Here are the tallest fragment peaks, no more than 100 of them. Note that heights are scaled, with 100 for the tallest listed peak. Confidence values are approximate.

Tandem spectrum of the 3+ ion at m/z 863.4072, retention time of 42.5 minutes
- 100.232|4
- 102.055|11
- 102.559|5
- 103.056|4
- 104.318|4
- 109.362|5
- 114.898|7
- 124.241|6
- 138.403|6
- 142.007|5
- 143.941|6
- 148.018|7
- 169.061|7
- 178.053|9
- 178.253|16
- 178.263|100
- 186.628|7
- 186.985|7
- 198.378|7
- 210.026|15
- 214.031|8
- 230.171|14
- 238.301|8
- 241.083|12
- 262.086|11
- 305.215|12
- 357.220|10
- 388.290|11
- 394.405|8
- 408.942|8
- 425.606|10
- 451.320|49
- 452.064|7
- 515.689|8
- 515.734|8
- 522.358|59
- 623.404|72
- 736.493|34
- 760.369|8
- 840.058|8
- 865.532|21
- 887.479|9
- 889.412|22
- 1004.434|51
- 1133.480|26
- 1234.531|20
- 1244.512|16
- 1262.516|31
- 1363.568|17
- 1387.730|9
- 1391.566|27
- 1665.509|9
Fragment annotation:
m/z 451.320: y1 +K(tmtpro)
m/z 522.358: y2 +A
m/z 623.404: y3 +T
m/z 736.493: y4 +L
m/z 865.532: y5 +E
m/z 760.369: b6
m/z 889.412: b7 +E
m/z 1004.434: b8 +D
m/z 1133.480: b9 +E
m/z 1262.516: b10 +E
m/z 1391.566: b11 +E
m/z 1244.512: b10-H2O
m/z 102.055: a1
m/z 1234.531: a10
m/z 1363.568: a11
m/z 262.086: internal M(ox)N
m/z 305.215: whole tag
Interpretation: EMTERLEDEEEM(ox)NAELTAK(tmtpro) (99%)
PTMs: oxidation on M12 and a TMTpro tag on K19
Formula: C99[13C]7H175N25[15N]2O43S2
Calculated mass: 2587.1954 Da
Matched intensity: 56%

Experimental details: Source organism: Mus musculus. Sample details: material: heart. Digest: trypsin. Tandem mass spectra were obtained on Orbitrap Fusion Lumos by means of HCD fragmentation.